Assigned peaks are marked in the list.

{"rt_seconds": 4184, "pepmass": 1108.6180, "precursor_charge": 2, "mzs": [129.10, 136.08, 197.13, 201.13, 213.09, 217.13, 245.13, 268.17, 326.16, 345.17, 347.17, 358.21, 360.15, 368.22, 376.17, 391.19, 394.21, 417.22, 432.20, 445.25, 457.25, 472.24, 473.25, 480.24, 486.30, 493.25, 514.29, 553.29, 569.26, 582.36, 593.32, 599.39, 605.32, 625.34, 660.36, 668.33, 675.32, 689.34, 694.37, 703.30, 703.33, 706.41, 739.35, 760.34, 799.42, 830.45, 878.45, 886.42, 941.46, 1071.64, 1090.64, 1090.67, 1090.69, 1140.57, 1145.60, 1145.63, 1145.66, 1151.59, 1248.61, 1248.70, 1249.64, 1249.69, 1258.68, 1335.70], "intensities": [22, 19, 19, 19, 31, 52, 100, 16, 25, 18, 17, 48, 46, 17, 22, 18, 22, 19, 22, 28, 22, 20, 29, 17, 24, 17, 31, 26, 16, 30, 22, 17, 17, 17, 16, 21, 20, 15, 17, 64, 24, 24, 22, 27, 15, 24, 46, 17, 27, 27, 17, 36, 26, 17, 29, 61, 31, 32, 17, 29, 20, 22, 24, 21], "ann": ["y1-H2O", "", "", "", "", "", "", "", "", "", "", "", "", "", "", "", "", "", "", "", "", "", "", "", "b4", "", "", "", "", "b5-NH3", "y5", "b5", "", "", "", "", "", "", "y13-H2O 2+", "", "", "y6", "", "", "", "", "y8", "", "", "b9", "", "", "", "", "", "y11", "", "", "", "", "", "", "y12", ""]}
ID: LKPFIPDFIPAVGDIDAFLK
How sure: 90%
Modified residues: none; Formula: C109H166N22O27; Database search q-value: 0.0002; Protein match: Intraflagellar transport protein 46 homolog (Ift46, Q9DB07); Measured neutral mass: 2215.221 Da

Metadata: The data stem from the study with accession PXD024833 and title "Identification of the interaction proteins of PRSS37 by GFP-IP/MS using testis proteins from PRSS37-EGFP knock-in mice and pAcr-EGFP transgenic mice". The sample was sourced from Mus musculus. The study seeks interaction partners of the testis serine protease PRSS37. GFP immunoprecipitations from testis lysates of PRSS37-EGFP knock-in heterozygous mice (three) were compared with those from pAcr-EGFP transgenic mice (three), which served as negative controls for nonspecific binding to anti-GFP beads. Sample conditions: material: testis; genotype: PRSS37-EGFP knock-in heterozygous; extract: anti-GFP immunoprecipitation. Protein cleavage by trypsin. MS instrument: TripleTOF 5600.